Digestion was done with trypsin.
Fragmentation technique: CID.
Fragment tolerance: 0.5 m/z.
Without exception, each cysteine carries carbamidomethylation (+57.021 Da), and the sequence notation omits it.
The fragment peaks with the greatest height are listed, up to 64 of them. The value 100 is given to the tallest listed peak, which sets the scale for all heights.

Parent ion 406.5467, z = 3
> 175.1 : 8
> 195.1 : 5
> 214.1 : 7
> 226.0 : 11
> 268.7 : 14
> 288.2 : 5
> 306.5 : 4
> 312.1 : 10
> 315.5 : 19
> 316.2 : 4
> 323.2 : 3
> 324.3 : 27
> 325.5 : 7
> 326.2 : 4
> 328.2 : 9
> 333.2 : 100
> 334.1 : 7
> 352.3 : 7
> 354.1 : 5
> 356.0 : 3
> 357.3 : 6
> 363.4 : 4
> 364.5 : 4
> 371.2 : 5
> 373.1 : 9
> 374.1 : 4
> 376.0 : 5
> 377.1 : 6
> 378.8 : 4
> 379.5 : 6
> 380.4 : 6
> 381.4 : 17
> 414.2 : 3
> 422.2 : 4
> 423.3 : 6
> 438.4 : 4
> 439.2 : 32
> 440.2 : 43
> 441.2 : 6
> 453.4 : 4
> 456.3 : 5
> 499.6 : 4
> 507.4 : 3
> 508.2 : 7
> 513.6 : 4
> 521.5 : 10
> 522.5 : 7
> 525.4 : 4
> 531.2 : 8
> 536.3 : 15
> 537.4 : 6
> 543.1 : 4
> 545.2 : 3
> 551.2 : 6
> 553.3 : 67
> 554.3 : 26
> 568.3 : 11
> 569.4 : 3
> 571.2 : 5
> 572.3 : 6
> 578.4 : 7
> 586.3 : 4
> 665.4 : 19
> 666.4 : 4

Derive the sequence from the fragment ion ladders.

The precursor, m/z 406.5467 with charge state 3+, has neutral mass 1216.618 Da.

y-ion series, C-terminus onward, starting at 19.018 (water plus a proton):
y1 175.1: +156.1 = R
y2 312.1: +137.0 = H
y3 440.2: +128.1 = K/Q
y4 568.3: +128.1 = K/Q
y5 665.4: +97.1 = P
From the last y ion to the intact peptide (MH+): 552.2 = an unread stretch

Start at 1.007 (a proton) and follow the b series from the N-terminus:
b2 214.1: +213.1 = possibly G + R, or N + V
b4 439.2: +225.1 = possibly K/Q + P
b5 553.3: +114.1 = N

Combined: [gap 213.1][gap 225.1]NP(K/Q)(K/Q)HR. These steps give only the mass of each gap.

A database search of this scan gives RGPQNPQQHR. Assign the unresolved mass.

RG accounts for the 213.1 gap (calc. 213.123).
PQ accounts for the 225.1 gap (calc. 225.111).
Peptide mass: 1216.617 Da (calculated).

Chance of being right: 0.99
Assigned peaks: 175.1 is y1 | 312.1 is y2 | 440.2 is y3 | 568.3 is y4 | 665.4 is y5 | 333.2 is y5^2+ | 531.2 is y9^2+ | 214.1 is b2 | 439.2 is b4 | 553.3 is b5 | 441.2 is y3 isotope | 554.3 is b5 isotope | 569.4 is y4 isotope | 666.4 is y5 isotope